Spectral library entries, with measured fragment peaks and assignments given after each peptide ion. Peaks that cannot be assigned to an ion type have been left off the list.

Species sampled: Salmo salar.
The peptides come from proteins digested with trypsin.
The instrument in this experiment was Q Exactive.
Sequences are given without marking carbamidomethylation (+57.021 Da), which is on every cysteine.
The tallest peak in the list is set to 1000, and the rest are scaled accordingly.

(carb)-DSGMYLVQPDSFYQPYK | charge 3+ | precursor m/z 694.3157
- 159.040  350 [b1]
- 213.087  366 [int(PD)]
- 228.061  325 [b2-H2O]
- 249.159  420 [int(YL-CO)]
- 277.154  432 [int(YL)]
- 285.083  1000 [b3-H2O]
- 303.093  791 [b3]
- 310.177  139 [y2]
- 389.184  119 [int(YQP)]
- 407.229  960 [y3]
- 416.126  536 [b4-H2O]
- 434.135  687 [b4]
- 518.264  426 [y4-NH3]
- 579.186  281 [b5-H2O]
- 597.197  301 [b5]
- 627.795  128 [y10-H2O++]
- 698.347  158 [y5]
- 734.363  104 [y12-NH3++]
- 738.314  126 [int(PDSFYQ)]
- 932.452  384 [y7]
- 1047.478  138 [y8]
- 1144.532  800 [y9]
Confidence in the match: 0.90